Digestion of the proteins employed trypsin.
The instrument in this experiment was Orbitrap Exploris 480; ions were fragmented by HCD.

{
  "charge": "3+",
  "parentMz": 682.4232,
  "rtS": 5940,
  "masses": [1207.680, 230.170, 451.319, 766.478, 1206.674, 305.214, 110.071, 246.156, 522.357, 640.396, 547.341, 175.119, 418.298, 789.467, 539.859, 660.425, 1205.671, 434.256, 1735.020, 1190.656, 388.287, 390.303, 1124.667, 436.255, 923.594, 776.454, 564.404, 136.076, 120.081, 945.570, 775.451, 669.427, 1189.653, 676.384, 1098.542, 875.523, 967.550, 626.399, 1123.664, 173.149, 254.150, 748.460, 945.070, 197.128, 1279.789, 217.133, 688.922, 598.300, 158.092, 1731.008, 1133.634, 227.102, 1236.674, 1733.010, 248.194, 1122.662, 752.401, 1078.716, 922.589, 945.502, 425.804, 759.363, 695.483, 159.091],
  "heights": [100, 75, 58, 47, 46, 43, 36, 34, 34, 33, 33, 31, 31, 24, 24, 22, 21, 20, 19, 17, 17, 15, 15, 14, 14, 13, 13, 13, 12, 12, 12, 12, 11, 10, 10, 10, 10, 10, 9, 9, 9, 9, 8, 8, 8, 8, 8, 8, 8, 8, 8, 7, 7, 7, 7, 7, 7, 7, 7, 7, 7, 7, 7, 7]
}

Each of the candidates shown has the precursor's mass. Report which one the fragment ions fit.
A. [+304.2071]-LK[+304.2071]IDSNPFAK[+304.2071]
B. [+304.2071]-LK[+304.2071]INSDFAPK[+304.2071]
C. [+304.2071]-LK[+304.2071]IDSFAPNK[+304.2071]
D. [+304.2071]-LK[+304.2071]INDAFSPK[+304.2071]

Candidate A, [+304.2071]-LK[+304.2071]IDSNPFAK[+304.2071]. In terms of matched b and y ions, the counts are 12 for A, 6 for B, 6 for C and 3 for D.

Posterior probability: 99%
Annotation: 451.319: y1, 766.478: y4, 305.214: intact tag, 522.357: y2, 640.396: b6^2, 418.298: b1, 789.467: b9-NH3^2, 539.859: b4^2, 390.303: a1, 120.081: imm(F), 669.427: y3, 967.550: y6, 1279.789: b6, 688.922: b7^2, 1078.716: b4, 425.804: b2^2